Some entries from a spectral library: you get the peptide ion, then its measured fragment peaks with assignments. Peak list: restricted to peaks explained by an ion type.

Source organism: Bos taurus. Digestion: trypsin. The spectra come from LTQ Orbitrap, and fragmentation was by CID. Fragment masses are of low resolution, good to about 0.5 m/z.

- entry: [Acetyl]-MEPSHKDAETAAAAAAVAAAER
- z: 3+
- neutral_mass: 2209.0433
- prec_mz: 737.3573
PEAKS
{304.30, 7%} y2
{375.20, 15%} y3
{446.39, 40%} y4
{517.34, 23%} y5
{575.75, 8%} y18+++ or b10-H2O++
{606.40, 6%} b5-H2O
{616.29, 30%} y6
{655.97, 13%} b12++
{687.45, 24%} y7
{688.55, 7%} y7 isotope
{691.69, 12%} b13++
{758.50, 13%} y8
{759.58, 6%} y8 isotope
{762.74, 21%} b15++
{798.12, 37%} b16++
{829.56, 10%} y9
{838.74, 9%} b17-H2O++
{847.64, 50%} b17++
{874.00, 14%} b18-H2O++
{883.19, 100%} b18++
{900.65, 10%} y10
{906.26, 12%} y19++
{918.88, 40%} b19++
{954.34, 22%} b20++ or y20++
{1018.84, 18%} b21++
{1067.69, 9%} b9
Conf.: near certain